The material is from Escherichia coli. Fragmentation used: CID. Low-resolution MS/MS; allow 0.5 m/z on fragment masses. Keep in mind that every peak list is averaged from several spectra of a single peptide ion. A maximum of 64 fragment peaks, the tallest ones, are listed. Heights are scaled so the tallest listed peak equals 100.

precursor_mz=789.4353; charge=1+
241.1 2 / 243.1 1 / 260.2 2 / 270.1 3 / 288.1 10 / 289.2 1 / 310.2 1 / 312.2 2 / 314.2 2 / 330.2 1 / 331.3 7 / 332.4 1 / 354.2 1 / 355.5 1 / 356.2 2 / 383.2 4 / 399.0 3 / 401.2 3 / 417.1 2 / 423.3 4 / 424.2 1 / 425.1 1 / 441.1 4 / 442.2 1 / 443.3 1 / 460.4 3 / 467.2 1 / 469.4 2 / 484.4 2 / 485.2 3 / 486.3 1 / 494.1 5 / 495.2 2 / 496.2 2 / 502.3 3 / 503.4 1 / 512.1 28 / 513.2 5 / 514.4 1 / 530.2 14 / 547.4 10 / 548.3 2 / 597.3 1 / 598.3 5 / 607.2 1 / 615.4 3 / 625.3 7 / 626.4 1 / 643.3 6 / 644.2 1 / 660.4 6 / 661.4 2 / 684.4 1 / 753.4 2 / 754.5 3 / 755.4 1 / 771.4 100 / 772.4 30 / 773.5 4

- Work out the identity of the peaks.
  547.4 is y5; 530.2 is b5; 512.1 is b5-H2O; 771.4 is precursor-H2O; 513.2 is b5-H2O 13C; 548.3 is y5 13C

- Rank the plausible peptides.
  {"EISEALK": 0.99}

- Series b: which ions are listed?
  b5.

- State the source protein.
  2-hydroxy-3-oxopropionate reductase (garR, P0ABQ2), residues 103 to 109.

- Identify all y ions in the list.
  y5.

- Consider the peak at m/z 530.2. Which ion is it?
  The annotation at m/z 530.2 is b5, which stands for the first 5 residues (EISEA), charge 1+.